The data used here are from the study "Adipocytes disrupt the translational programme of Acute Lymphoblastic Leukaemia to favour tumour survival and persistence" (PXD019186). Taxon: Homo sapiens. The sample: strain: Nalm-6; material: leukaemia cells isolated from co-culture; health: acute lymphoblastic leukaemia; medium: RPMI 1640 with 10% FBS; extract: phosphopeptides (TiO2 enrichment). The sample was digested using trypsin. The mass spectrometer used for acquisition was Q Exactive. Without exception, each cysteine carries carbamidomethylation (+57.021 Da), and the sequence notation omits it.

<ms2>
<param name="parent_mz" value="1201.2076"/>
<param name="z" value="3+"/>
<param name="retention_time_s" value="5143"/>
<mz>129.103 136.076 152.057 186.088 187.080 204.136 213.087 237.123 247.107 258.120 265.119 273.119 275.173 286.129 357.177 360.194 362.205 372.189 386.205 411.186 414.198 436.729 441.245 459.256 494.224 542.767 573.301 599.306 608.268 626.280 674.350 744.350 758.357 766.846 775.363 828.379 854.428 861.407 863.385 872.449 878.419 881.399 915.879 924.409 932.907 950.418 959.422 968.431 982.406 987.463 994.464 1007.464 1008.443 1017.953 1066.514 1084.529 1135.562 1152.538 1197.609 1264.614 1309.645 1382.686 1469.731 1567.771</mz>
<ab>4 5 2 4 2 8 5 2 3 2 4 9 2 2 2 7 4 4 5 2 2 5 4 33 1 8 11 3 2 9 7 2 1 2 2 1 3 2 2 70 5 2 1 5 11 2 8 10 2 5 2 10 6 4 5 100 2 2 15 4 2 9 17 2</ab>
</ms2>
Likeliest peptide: YTLENKEEGSLS[Phospho]DTEADAVSGQLPDPTTNPSAGK
Confidence: 50%
Other candidates: YTLENKEEGSLSDT[Phospho]EADAVSGQLPDPTTNPSAGK (confidence 40%); YTLENKEEGS[Phospho]LSDTEADAVSGQLPDPTTNPSAGK (confidence 5%)
Protein: Leucine-rich repeat-containing protein 47 (LRRC47, Q8N1G4)
Position in protein: 509-542
Protein's organism: Homo sapiens
Observed mass: 3600.601 Da
What each peak is, assuming the first: 1084.529 is y11+; 872.449 is y9+; 459.256 is y5+; 1469.731 is y15+; 1197.609 is y12+; 932.907 is b17-H3PO4++; 573.301 is y6+; 1007.464 is b8+; 968.431 is b18-H3PO4++; 626.280 is internal PDPTTN; 1382.686 is y14+; 273.119 is internal SGQ; 542.767 is y11++; 204.136 is y2+; 674.350 is y7+; 360.194 is b3-H2O+; 987.463 is y10+; 213.087 is internal PD; 136.076 is imm. Y; 436.729 is y9++; 878.419 is b7+; 386.205 is internal SGQL; 1066.514 is y11-H2O+; 129.103 is y1-H2O+; 265.119 is b2+; 1264.614 is b11+; 1017.953 is b19-H3PO4++; 186.088 is internal GQ; 362.205 is y4+; 441.245 is y5-H2O+; 372.189 is internal ENK; 854.428 is y9-H2O+; 247.107 is b2-H2O+; 599.306 is y12++; 861.407 is b7-NH3+; 414.198 is internal PTTN; 275.173 is y3+; 237.123 is a2+; 357.177 is internal LEN; 775.363 is b14-H3PO4++; 411.186 is internal PDPT; 915.879 is b16-NH3++